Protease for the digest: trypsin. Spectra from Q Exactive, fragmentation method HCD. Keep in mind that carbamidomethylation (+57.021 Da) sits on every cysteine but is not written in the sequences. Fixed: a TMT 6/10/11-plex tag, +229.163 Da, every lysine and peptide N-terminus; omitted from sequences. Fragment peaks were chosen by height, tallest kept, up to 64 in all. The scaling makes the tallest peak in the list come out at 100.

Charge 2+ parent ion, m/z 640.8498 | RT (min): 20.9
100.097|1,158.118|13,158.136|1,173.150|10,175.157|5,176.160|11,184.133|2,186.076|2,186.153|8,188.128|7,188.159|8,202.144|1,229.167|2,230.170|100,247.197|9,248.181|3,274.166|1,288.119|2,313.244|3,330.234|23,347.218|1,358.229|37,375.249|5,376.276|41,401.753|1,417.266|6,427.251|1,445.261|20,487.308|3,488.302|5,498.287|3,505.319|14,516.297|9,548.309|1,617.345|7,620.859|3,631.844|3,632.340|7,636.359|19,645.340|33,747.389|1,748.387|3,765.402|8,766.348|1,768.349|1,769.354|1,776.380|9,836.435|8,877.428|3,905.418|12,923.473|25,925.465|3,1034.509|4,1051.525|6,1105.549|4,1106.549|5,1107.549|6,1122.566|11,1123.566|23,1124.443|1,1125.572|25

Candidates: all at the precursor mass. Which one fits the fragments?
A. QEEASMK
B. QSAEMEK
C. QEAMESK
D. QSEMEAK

B - QSAEMEK. The b and y ions that match come to 4 for A, 12 for B, 4 for C and 6 for D.

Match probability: 99%
Marked peaks:
230.170 tag ion
376.276 y1
358.229 b1
645.340 b4
923.473 y6
330.234 a1
445.261 b2
636.359 y3
505.319 y2
905.418 b6
516.297 b3
776.380 b5
836.435 y5
765.402 y4
617.345 a4
632.340 prec-NH3 2+
417.266 a2
488.302 a3
631.844 prec-H2O 2+
877.428 a6
748.387 a5
487.308 y2-H2O
498.287 b3-H2O
288.119 internal SAE
427.251 b2-H2O
747.389 y4-H2O